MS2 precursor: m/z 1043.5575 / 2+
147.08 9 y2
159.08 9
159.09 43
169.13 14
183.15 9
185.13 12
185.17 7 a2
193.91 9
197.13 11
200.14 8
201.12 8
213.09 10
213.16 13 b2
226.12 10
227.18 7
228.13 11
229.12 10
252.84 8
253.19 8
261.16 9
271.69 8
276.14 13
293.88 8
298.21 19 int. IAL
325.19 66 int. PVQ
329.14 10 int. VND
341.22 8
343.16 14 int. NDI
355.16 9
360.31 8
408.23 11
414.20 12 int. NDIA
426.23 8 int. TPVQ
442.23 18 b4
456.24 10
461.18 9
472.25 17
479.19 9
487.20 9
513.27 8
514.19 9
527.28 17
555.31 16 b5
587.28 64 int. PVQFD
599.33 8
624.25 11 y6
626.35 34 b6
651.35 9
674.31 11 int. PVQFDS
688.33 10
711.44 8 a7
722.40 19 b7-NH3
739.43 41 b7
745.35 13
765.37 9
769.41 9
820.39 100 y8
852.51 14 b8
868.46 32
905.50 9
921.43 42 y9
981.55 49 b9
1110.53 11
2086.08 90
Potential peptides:
1. IVNDIALIELATPVQFDSAG - 0.99
Modifications: none
Elemental formula: C94H152N22O31
Mass error: +0.5 ppm
Intensity explained: 52%
Bonds covered: 11 of 19
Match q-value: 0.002
Measured neutral mass: 2085.100 Da
Termini: one end was not made by the enzyme

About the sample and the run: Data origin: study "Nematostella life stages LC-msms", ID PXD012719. The sample comes from Nematostella vectensis. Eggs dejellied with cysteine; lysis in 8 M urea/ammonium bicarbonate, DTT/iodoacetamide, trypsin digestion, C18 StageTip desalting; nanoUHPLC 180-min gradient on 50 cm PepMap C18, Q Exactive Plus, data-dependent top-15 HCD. Proteins were cut into peptides with trypsin. Fragments with a clear isotope pattern were recalculated as singly charged ions.